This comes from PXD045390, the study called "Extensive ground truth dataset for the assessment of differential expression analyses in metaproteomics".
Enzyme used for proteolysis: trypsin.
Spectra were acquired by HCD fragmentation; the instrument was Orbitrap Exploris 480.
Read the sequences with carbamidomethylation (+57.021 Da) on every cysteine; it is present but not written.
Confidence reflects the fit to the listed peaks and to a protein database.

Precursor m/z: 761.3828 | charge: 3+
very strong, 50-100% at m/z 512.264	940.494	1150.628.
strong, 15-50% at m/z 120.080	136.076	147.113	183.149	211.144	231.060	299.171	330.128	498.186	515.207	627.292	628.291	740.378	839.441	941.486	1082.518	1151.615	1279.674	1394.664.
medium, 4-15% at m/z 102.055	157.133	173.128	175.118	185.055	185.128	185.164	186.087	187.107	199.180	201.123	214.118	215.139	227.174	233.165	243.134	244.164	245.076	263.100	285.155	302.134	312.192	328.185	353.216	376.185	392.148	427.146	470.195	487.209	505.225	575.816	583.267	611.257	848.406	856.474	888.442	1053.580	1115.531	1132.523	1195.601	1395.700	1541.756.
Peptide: N[Deamidated]DVNAILFDEPLTVIDPHMK
Estimated confidence: fairly confident
Other contenders: none found
Mods: deamidation on N1; Elemental formula: C102H160N24O33S; Theoretical neutral mass: 2281.1300 Da; Precursor mass error: -1.5 ppm; Bonds covered: 15 of 19; Measured neutral mass: 2281.127 Da
Peak labels:
imm(E): 102.055
imm(F): 120.080
y(1): 147.113
int(AI-CO): 157.133
int(TV-CO): 173.128
int(PL-CO): 183.149
int(AI): 185.128
int(NA): 186.087
int(IL-CO): 199.180
int(TV): 201.123
int(PL): 211.144
int(VN): 214.118
int(LT): 215.139
int(IL): 227.174
b(2): 231.060
int(DE): 245.076
int(FD): 263.100
int(VNA): 285.155
int(NAI): 299.171
a(3): 302.134
int(PLT): 312.192
int(VID): 328.185
b(3): 330.128
int(LFD): 376.185
b(4)-NH3: 427.146
b(5)-NH3: 498.186
int(LFDE): 505.225
y(4): 512.264
b(5): 515.207
y(10)^2: 575.816
b(6)-NH3: 611.257
y(5): 627.292
b(6): 628.291
y(6): 740.378
y(7): 839.441
b(8): 888.442
y(8): 940.494
y(9): 1053.580
b(10): 1132.523
y(10): 1150.628
y(11): 1279.674
y(13): 1541.756